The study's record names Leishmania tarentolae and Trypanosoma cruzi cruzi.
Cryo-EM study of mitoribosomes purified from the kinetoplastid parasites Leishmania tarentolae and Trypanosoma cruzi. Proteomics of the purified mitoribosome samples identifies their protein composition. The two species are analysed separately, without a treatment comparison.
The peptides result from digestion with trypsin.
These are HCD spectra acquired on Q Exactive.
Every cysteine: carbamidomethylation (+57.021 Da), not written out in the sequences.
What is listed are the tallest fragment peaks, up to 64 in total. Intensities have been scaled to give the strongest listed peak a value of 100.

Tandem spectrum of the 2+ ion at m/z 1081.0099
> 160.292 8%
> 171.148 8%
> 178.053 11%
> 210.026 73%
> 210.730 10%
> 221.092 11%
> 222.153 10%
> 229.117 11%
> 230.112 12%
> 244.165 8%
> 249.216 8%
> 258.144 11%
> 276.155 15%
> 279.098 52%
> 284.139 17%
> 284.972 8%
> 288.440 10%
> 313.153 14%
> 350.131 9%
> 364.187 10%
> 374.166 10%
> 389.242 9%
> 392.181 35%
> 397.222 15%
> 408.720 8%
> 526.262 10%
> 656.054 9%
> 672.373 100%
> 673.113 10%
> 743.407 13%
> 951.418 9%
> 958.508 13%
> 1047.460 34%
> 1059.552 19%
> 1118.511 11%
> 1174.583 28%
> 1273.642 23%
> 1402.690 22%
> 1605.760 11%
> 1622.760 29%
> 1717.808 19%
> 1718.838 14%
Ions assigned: 276.155 (y2 +EK) | 389.242 (y3 +I) | 672.373 (y5 +PW) | 743.407 (y6 +A) | 958.508 (y8 +NT) | 1059.552 (y9 +T) | 1174.583 (y10 +D) | 1273.642 (y11 +V) | 1402.690 (y12 +E) | 1622.760 (y14 +GY) | 279.098 (b2 +YD) | 392.181 (b3 +L) | 258.144 (y2-H2O) | 1605.760 (y14-NH3) | 374.166 (b3-H2O) | 364.187 (a3) | 221.092 (int(GY)) | 229.117 (int(DL)) | 284.139 (int(PW)) | 397.222 (int(PWI))
Candidate: YDLFGYEVDTNTAPWIEK
ID confidence: secure, 99%
PTMs: none; Formula: C101H141N21O32; Precursor error: +0.0 ppm; Matched intensity: 59%; Bond coverage: 12 of 17; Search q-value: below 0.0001; Order not shown by the fragments: Y1-D2, G5-Y6, N11-T12, P14-W15, E17-K18